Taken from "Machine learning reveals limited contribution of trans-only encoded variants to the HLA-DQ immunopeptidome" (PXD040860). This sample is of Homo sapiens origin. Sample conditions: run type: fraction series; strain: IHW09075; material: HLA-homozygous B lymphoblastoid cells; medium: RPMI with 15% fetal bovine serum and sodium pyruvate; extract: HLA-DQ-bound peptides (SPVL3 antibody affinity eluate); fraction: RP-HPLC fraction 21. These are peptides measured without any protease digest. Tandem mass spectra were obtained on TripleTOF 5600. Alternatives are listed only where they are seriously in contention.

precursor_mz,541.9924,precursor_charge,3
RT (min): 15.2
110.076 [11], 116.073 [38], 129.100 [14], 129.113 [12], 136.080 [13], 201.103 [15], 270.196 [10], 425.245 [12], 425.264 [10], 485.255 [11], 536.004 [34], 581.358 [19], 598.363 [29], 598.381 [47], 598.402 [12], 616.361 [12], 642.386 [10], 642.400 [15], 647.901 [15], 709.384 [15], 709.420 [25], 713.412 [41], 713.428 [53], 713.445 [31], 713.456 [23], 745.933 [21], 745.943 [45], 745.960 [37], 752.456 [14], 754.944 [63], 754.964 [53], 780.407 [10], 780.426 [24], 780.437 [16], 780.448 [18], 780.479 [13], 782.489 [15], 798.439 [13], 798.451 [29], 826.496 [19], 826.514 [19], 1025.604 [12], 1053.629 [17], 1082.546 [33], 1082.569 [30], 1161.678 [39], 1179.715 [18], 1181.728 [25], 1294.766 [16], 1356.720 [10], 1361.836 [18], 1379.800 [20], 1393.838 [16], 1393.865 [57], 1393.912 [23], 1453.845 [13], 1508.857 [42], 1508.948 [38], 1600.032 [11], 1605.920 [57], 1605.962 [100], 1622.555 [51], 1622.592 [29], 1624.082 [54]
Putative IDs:
1. ETVLRQAIAERIKP | 99%
Mods: none
Matched intensity: 32%
Backbone bonds with an ion: 8 of 13
Source protein: Elongation factor 2 (EEF2, P13639)
Protein's organism: Homo sapiens
Neutral mass: 1622.955 Da
Marked peaks:
y1: 116.073
y5: 642.400
y6: 713.428
y7: 826.514
y9: 1025.604
y10: 1181.728
y11: 1294.766
y11++: 647.901
y12: 1393.865
b7: 798.451
b13: 1508.857
b13++: 754.944
b4-H2O: 425.245
b5-H2O: 581.358
b6-H2O: 709.384
b7-H2O: 780.437
b13-H2O++: 745.943
precursor-H2O+++: 536.004
Imm-R: 129.113